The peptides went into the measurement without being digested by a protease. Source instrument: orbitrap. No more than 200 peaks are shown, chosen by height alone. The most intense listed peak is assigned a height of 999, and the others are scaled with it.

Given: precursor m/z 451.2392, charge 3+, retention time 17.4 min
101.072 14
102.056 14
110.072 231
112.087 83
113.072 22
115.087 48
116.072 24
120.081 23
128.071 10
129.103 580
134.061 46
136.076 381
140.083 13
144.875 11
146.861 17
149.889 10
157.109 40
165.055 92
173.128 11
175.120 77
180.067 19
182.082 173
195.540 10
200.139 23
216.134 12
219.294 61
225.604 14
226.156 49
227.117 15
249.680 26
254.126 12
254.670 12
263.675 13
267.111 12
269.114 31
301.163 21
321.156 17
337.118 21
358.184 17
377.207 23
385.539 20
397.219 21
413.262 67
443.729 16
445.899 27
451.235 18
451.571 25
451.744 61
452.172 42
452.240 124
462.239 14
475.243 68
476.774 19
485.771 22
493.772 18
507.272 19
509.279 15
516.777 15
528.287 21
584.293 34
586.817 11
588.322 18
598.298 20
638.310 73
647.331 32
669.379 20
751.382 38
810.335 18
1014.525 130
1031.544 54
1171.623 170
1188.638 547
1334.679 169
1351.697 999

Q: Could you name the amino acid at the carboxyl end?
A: Y, that is, tyrosine.

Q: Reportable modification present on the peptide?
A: The answer is no.

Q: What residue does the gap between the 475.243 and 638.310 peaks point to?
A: gap=163.067; residue=tyrosine (Y); residue mass=163.063

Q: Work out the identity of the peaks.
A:
182.082  y1
475.243  y3
638.310  y4
598.298  y9²⁺
358.184  b3
301.163  b5²⁺
1014.525  b8
321.156  y2-NH3
227.117  b2-NH3
584.293  b5-NH3
451.235  prec³⁺
1351.697  prec
110.072  imm. H
112.087  imm. R-NH3
136.076  imm. Y
451.571  prec³⁺ isotope

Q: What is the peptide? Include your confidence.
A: RSNSRIYHRY
Certainty: confident
Other possibilities: n/a

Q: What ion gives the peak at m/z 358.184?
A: The signal at m/z 358.184 is annotated b3: the first 3 residues (RSN), charge 1+.